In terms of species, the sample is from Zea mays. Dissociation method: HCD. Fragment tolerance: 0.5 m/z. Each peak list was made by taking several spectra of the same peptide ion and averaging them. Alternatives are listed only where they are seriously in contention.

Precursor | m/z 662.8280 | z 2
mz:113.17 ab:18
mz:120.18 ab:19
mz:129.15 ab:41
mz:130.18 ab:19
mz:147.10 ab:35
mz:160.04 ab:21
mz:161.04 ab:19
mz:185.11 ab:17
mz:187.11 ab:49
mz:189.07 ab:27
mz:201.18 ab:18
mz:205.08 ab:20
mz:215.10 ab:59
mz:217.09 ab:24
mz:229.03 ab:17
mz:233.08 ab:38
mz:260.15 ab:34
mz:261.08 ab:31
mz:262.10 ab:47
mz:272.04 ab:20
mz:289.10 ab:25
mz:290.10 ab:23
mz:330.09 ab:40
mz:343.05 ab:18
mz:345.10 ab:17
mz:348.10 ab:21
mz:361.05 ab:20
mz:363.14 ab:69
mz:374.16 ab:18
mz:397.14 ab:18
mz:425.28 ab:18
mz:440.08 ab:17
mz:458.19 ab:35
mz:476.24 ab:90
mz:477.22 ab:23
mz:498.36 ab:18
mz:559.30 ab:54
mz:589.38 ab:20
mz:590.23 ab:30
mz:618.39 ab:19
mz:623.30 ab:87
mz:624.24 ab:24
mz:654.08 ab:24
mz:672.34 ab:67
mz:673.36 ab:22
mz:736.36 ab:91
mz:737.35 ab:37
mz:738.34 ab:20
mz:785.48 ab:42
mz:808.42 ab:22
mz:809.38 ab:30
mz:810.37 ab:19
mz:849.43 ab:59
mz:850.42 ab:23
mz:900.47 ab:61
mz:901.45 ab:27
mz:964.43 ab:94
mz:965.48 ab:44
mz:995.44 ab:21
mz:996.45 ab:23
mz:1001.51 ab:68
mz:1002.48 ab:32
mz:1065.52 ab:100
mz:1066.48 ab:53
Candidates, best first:
1. AGMTDLLM(ox)LTDK (prob. 0.99)
Chemical formula: C55H97N13O20S2 | Monoisotopic mass: 1323.6414 Da | Share of listed intensity explained: 49% | Bonds covered: 9 of 11 | Order not shown by the fragments: A1-M3
Interpreted peaks:
* 147.10 = y1
* 262.10 = y2
* 363.14 = y3
* 476.24 = y4
* 623.30 = y5
* 736.36 = y6
* 849.43 = y7
* 425.28 = y7(2+)
* 964.43 = y8
* 1065.52 = y9
* 260.15 = b3
* 361.05 = b4
* 589.38 = b6
* 345.10 = y3-H2O
* 343.05 = b4-H2O
* 458.19 = b5-H2O
* 129.15 = b2 or y1-H2O
* 654.08 = precursor-H2O(2+)
* 477.22 = y4 isotope
* 624.24 = y5 isotope
* 737.35 = y6 isotope
* 850.42 = y7 isotope
* 965.48 = y8 isotope
* 1066.48 = y9 isotope